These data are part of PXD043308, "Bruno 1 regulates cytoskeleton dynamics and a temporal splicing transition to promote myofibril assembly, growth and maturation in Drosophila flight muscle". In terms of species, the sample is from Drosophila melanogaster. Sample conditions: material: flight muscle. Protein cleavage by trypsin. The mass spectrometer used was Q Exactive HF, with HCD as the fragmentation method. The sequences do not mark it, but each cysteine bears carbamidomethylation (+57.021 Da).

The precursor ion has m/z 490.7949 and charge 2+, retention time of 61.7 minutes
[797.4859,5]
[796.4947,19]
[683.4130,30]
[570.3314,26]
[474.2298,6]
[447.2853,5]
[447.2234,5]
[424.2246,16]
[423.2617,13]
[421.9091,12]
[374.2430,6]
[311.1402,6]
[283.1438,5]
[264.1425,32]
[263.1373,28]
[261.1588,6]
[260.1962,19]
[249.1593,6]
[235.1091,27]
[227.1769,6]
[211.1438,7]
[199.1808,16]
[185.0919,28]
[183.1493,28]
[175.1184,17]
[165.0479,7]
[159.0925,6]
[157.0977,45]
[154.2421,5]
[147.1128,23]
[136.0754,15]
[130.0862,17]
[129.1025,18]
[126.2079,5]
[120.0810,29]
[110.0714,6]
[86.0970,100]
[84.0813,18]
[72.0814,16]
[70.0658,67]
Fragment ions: {"147.1128": "y1 +K", "260.1962": "y2 +L", "423.2617": "y3 +Y", "570.3314": "y4 +F", "683.4130": "y5 +I", "796.4947": "y6 +I", "447.2853": "y7^2+ +P", "185.0919": "b2 +SP", "129.1025": "y1-H2O", "130.0862": "y1-NH3", "157.0977": "a2", "183.1493": "PI-CO internal", "199.1808": "II-CO internal", "211.1438": "PI internal", "227.1769": "II internal", "261.1588": "IF internal", "283.1438": "FY-CO internal", "311.1402": "FY internal", "374.2430": "IIF internal", "424.2246": "IFY internal", "70.0658": "immonium P", "84.0813": "immonium K-NH3", "86.0970": "immonium L/I", "120.0810": "immonium F", "136.0754": "immonium Y"}
Match: SPIIFYLK
Probability correct: 99%
Monoisotopic mass: 979.5743 Da; Intensity explained: 76%